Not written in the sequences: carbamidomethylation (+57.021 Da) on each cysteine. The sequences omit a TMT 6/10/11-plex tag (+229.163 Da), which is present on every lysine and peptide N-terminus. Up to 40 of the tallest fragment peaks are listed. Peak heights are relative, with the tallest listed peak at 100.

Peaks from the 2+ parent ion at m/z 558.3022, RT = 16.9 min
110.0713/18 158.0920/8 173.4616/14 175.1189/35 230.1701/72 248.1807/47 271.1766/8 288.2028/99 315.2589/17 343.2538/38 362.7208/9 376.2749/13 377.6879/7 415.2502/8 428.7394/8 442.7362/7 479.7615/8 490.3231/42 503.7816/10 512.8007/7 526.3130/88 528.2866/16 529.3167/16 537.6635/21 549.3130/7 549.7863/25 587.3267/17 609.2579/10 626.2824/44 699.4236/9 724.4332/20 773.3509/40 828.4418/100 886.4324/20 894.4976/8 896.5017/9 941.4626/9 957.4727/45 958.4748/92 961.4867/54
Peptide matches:
1. LFPHCGR (95%)
Mods: only the fixed ones
Calculated monoisotopic mass: 1114.5909 Da
Precursor error: -0.9 ppm
Bonds covered: 5 of 6
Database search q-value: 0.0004
Measured neutral mass: 1114.590 Da
Order not shown by the fragments: P3-H4
Identified fragments: 175.1189 y(1) | 626.2824 y(5) | 773.3509 y(6) | 343.2538 b(1) | 490.3231 b(2) | 724.4332 b(4) | 362.7208 b(4)++ | 442.7362 b(5)++ | 158.0920 y(1)-NH3 | 609.2579 y(5)-NH3 | 315.2589 a(1) | 549.7863 precursor-NH3++ | 110.0713 immonium H | 230.1701 tag ion

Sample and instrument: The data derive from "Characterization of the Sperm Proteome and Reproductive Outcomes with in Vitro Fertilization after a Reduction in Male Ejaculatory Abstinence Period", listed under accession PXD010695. Sample species: Homo sapiens. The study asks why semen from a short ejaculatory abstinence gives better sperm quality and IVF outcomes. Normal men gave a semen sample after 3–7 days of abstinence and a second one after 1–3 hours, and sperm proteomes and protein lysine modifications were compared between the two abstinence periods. Experimental condition: material: sperm from semen; clinical group: normal. The peptides result from digestion with trypsin. How were the spectra acquired? On Orbitrap Fusion, using HCD.